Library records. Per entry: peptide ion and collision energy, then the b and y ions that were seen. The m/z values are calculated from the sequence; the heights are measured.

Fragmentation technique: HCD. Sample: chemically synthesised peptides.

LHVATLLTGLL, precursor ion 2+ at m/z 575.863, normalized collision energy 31
MZ:132.102 | I:37 | annotation:y1
MZ:245.186 | I:42 | annotation:y2
MZ:251.150 | I:15 | annotation:b2
MZ:302.207 | I:9 | annotation:y3
MZ:350.219 | I:14 | annotation:b3
MZ:374.739 | I:12 | annotation:b7++
MZ:403.255 | I:12 | annotation:y4
MZ:421.256 | I:11 | annotation:b4
MZ:425.263 | I:7 | annotation:b8++
MZ:453.774 | I:9 | annotation:b9++
MZ:522.303 | I:14 | annotation:b5
MZ:635.388 | I:75 | annotation:b6
MZ:748.472 | I:58 | annotation:b7
MZ:849.519 | I:20 | annotation:b8
MZ:906.541 | I:100 | annotation:b9
MZ:1019.625 | I:16 | annotation:b10

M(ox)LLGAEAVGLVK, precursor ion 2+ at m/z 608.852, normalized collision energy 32
MZ:147.113 | I:8 | annotation:y1
MZ:246.181 | I:10 | annotation:y2
MZ:261.127 | I:64 | annotation:b2
MZ:359.265 | I:5 | annotation:y3
MZ:374.211 | I:58 | annotation:b3
MZ:416.287 | I:28 | annotation:y4
MZ:431.232 | I:2 | annotation:b4
MZ:478.792 | I:2 | annotation:y10++
MZ:502.269 | I:1 | annotation:b5
MZ:515.355 | I:12 | annotation:y5
MZ:586.392 | I:16 | annotation:y6
MZ:702.349 | I:2 | annotation:b7
MZ:715.435 | I:17 | annotation:y7
MZ:786.472 | I:15 | annotation:y8
MZ:843.493 | I:100 | annotation:y9
MZ:858.439 | I:1 | annotation:b9
MZ:956.578 | I:63 | annotation:y10
MZ:1069.662 | I:5 | annotation:y11

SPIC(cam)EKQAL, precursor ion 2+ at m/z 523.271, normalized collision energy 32
MZ:132.102 | I:39 | annotation:y1
MZ:185.092 | I:81 | annotation:b2
MZ:203.139 | I:31 | annotation:y2
MZ:298.176 | I:23 | annotation:b3
MZ:331.198 | I:8 | annotation:y3
MZ:358.176 | I:2 | annotation:b6++
MZ:374.687 | I:2 | annotation:y6++
MZ:422.205 | I:7 | annotation:b7++
MZ:431.229 | I:6 | annotation:y7++
MZ:457.724 | I:18 | annotation:b8++
MZ:458.207 | I:20 | annotation:b4
MZ:459.293 | I:27 | annotation:y4
MZ:479.755 | I:81 | annotation:y8++
MZ:587.249 | I:22 | annotation:b5
MZ:588.335 | I:22 | annotation:y5
MZ:715.344 | I:25 | annotation:b6
MZ:748.366 | I:100 | annotation:y6
MZ:843.403 | I:26 | annotation:b7
MZ:861.450 | I:42 | annotation:y7
MZ:914.440 | I:18 | annotation:b8
MZ:958.503 | I:2 | annotation:y8

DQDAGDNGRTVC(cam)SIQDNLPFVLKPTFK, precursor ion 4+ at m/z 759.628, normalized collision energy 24
MZ:147.113 | I:9 | annotation:y1
MZ:244.093 | I:100 | annotation:b2
MZ:359.120 | I:73 | annotation:b3
MZ:430.157 | I:18 | annotation:b4
MZ:492.282 | I:23 | annotation:y4
MZ:538.829 | I:64 | annotation:y9++
MZ:620.377 | I:9 | annotation:y5
MZ:636.341 | I:9 | annotation:y16+++
MZ:652.392 | I:9 | annotation:y11++
MZ:709.906 | I:14 | annotation:y12++
MZ:773.935 | I:27 | annotation:y13++
MZ:774.088 | I:5 | annotation:y20+++
MZ:812.102 | I:14 | annotation:y21+++
MZ:830.477 | I:5 | annotation:y14++
MZ:850.444 | I:14 | annotation:y22+++
MZ:869.451 | I:59 | annotation:y23+++
MZ:873.993 | I:9 | annotation:y15++
MZ:893.130 | I:36 | annotation:y24+++
MZ:931.473 | I:91 | annotation:y25+++
MZ:954.008 | I:18 | annotation:y16++
MZ:979.598 | I:5 | annotation:y8
MZ:1076.650 | I:59 | annotation:y9

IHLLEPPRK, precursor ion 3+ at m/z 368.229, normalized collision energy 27
MZ:147.113 | I:7 | annotation:y1
MZ:249.163 | I:79 | annotation:y4++
MZ:251.150 | I:77 | annotation:b2
MZ:303.214 | I:6 | annotation:y2
MZ:352.211 | I:4 | annotation:b6++
MZ:364.234 | I:61 | annotation:b3
MZ:370.227 | I:7 | annotation:y6++
MZ:400.267 | I:73 | annotation:y3
MZ:426.769 | I:9 | annotation:y7++
MZ:477.318 | I:19 | annotation:b4
MZ:495.298 | I:22 | annotation:y8++
MZ:497.319 | I:100 | annotation:y4
MZ:606.361 | I:12 | annotation:b5
MZ:626.362 | I:24 | annotation:y5
MZ:739.446 | I:18 | annotation:y6
MZ:852.530 | I:6 | annotation:y7